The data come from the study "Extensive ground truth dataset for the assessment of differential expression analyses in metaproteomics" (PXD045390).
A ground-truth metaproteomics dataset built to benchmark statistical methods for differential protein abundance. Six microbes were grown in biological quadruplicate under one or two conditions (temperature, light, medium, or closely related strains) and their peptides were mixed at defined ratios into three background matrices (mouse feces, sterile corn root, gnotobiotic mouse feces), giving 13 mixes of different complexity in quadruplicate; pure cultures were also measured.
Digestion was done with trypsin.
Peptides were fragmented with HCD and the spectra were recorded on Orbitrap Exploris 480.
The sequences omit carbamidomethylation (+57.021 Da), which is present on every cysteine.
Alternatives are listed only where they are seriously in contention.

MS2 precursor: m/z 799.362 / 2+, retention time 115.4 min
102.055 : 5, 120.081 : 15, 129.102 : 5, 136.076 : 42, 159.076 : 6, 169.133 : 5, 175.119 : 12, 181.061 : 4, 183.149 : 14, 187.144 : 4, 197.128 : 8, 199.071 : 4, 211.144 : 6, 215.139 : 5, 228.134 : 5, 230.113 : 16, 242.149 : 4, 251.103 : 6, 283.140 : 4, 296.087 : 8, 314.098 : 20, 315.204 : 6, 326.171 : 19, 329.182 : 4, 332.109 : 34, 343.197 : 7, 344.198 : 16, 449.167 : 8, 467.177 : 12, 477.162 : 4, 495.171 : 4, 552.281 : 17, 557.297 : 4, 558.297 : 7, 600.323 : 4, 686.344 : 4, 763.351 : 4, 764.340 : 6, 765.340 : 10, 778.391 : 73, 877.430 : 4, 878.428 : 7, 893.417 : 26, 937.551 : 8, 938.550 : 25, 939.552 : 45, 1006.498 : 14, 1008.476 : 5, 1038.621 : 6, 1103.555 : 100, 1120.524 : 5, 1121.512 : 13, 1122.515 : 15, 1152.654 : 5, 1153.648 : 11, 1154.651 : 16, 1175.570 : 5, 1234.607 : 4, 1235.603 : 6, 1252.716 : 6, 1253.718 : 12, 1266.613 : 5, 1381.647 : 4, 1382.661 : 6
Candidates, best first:
1. ESDYPIDPMFLDR (secure)
Calculated monoisotopic mass: 1596.7130 Da
Share of listed intensity explained: 55%
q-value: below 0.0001
Order not shown by the fragments: E1-S2, P8-D12
Marked peaks: y1 = 175.119, y6 = 778.391, y7 = 893.417, y8 = 1006.498, y9 = 1103.555, y9++ = 552.281, y10 = 1266.613, y11 = 1381.647, b3 = 332.109, b4 = 495.171, b2-H2O = 199.071, b3-H2O = 314.098, b4-H2O = 477.162, a1 = 102.055, a4 = 467.177, int. PI-CO = 183.149, int. PI = 211.144, int. PID = 326.171, immonium F = 120.081, immonium Y = 136.076, y11 iso1 = 1382.661